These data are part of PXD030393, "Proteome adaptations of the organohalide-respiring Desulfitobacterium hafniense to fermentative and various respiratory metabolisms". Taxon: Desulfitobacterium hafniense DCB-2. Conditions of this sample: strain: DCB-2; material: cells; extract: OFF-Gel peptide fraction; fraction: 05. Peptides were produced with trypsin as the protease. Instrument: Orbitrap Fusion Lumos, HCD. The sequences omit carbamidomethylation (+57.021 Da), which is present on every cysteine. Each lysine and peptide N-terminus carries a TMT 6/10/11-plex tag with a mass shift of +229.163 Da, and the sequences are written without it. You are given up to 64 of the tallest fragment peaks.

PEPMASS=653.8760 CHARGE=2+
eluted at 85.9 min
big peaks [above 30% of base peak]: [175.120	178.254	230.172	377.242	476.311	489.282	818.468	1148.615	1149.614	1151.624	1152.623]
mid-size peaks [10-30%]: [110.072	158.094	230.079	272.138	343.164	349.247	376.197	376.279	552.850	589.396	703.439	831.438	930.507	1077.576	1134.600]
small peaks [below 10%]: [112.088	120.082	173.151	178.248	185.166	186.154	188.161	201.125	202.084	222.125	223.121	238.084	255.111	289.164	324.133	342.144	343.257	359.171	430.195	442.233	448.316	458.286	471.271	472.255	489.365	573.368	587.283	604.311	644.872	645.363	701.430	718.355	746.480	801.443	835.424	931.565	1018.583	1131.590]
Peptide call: FVINDISNR - very high, 99%
Molecular formula: C55[13C]4H96N15[15N]O17
Calculated monoisotopic mass: 1305.7244 Da
Explained intensity: 63%
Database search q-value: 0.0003
Protein: Transcriptional regulator, Crp/Fnr family (Dhaf_1507, B8FP34)
Location: 133-141
Protein's organism: Desulfitobacterium hafniense
Order not fixed by the main ion series: none
Fragment annotation:
175.120 y1
289.164 y2
376.197 y3
489.282 y4
604.311 y5
718.355 y6
831.438 y7
930.507 y8
377.242 b1
476.311 b2
589.396 b3
703.439 b4
818.468 b5
1018.583 b7
158.094 y1-17
272.138 y2-17
359.171 y3-17
471.271 y4-18
472.255 y4-17
587.283 y5-17
801.443 b5-17
349.247 a1
448.316 a2
644.872 precursor-18(2+)
645.363 precursor-17(2+)
201.125 int IS
202.084 int SN
230.079 int ND
343.164 int IND
430.195 int NDIS
442.233 int VIND
112.088 immonium R-17
120.082 immonium F
230.172 cleaved tag